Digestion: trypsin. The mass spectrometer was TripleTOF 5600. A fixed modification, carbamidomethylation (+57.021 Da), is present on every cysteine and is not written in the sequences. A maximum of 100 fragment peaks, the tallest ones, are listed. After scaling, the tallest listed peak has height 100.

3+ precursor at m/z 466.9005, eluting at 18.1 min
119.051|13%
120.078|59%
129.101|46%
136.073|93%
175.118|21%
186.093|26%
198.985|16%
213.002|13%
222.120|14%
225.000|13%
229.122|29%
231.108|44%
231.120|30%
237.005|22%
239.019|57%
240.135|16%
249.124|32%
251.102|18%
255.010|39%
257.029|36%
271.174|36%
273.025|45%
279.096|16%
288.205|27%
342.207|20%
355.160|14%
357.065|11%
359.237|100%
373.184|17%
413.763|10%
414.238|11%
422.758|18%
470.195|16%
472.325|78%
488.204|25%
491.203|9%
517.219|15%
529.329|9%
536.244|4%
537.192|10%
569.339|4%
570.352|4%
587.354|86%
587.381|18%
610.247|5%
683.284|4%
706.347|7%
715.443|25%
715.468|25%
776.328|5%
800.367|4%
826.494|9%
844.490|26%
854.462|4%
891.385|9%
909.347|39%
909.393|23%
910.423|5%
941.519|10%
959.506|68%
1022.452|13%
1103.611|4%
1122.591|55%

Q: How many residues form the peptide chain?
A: It has 11 residues.

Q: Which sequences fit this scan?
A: {"EFYDEKDIALR": "99%"}

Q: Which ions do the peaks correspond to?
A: 175.118 y1 +R, 288.205 y2 +L, 359.237 y3 +A, 472.325 y4 +I, 587.354 y5 +D, 715.443 y6 +K, 844.490 y7 +E, 959.506 y8 +D, 1122.591 y9 +Y, 271.174 y2-17, 342.207 y3-17, 569.339 y5-18, 826.494 y7-18, 414.238 y7-17^2+, 941.519 y8-18, 537.192 b4-18, 909.347 b7-18, 1022.452 b8-18, 249.124 a2, 251.102 int YD-28, 279.096 int YD, 120.078 F immonium, 136.073 Y immonium

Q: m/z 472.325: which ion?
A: The ion y4 gives the peak at m/z 472.325; it corresponds to the last 4 residues (IALR), charge 1+.

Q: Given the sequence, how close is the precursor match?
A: By calculation the m/z is 466.9015, which means an error of -2.2 ppm.